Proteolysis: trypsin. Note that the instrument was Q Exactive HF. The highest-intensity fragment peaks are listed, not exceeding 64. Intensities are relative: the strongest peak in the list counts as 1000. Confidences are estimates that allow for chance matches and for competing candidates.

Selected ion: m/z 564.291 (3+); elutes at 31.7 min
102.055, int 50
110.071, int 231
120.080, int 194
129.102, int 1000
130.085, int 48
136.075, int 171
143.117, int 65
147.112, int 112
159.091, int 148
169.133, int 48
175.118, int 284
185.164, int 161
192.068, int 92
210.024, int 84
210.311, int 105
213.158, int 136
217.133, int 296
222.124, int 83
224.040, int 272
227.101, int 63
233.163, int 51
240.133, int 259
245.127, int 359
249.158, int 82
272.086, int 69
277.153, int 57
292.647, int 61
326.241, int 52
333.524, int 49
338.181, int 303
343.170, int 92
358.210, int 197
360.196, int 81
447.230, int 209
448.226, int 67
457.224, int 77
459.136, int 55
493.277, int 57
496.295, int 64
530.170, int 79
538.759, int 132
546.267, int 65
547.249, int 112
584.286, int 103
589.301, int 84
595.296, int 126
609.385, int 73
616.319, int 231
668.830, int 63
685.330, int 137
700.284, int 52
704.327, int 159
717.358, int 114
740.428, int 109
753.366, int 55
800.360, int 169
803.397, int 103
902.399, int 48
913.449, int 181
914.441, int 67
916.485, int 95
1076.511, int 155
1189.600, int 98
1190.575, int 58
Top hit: EKPFLYLDTHSGAGR - 99%
Modified residues: none; Molecular formula: C76H115N21O23; Calculated mass: 1689.8475 Da; Matched intensity: 38%; Backbone bonds with an ion: 11 of 14; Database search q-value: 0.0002; Neutral mass: 1689.851 Da; Residues the ladder does not order: E1-K2, G12-G14
Labelled peaks: 102.06 -> a1; 110.07 -> Imm-H; 120.08 -> Imm-F; 136.08 -> Imm-Y; 175.12 -> y1; 240.13 -> b2-H2O; 292.65 -> y6^2+; 343.17 -> y7^2+; 358.21 -> int(PFL); 360.20 -> y4; 447.23 -> y5; 448.23 -> y9-H2O^2+; 457.22 -> y9^2+; 538.76 -> y10^2+; 584.29 -> y6; 595.30 -> y11^2+; 668.83 -> y12^2+; 685.33 -> y7; 717.36 -> y13^2+; 800.36 -> y8; 913.45 -> y9; 1076.51 -> y10; 1189.60 -> y11